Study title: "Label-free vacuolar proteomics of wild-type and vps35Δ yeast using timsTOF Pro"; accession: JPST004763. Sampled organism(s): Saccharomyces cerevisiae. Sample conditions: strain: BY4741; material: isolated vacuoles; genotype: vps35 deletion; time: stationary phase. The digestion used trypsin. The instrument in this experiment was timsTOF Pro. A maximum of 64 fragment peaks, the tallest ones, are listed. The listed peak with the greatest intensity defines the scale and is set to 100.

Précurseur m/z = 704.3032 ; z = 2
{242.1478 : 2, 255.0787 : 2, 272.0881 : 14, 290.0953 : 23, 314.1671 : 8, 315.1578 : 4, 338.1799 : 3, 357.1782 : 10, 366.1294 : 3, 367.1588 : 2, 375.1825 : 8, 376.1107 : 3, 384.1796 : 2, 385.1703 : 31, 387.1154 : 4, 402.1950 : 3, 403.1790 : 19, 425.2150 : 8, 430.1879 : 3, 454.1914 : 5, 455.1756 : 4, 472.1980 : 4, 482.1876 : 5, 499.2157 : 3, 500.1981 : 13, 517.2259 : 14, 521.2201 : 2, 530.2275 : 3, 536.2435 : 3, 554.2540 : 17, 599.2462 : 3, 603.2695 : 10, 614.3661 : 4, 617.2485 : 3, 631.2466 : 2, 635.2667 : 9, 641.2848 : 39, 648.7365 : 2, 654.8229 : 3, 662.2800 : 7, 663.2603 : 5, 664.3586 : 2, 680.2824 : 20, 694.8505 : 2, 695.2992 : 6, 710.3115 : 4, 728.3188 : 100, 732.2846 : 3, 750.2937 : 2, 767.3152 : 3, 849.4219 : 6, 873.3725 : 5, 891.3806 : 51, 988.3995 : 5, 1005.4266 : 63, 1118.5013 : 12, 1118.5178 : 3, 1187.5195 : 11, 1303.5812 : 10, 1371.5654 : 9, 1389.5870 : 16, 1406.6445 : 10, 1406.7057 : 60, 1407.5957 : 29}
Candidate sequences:
- DSSLNYSSESYR (firm, 99%)
Monoisotopic mass: 1406.5950 Da; Organism: Saccharomyces cerevisiae; Observed mass: 1406.592 Da; Order not fixed by the main ion series: D1-S2, Y11-R12
Identified fragments: 338.1799: y2, 425.2150: y3, 554.2540: y4, 641.2848: y5, 728.3188: y6, 891.3806: y7, 1005.4266: y8, 1118.5178: y9, 603.2695: y10++, 290.0953: b3, 403.1790: b4, 517.2259: b5, 680.2824: b6, 767.3152: b7, 536.2435: y4-H2O, 710.3115: y6-H2O, 873.3725: y7-H2O, 988.3995: y8-NH3, 1187.5195: y10-H2O, 272.0881: b3-H2O, 385.1703: b4-H2O, 499.2157: b5-H2O, 500.1981: b5-NH3, 662.2800: b6-H2O, 663.2603: b6-NH3, 750.2937: b7-NH3, 375.1825: a4, 695.2992: precursor-H2O++, 1407.5957: precursor, 402.1950: internal SSLN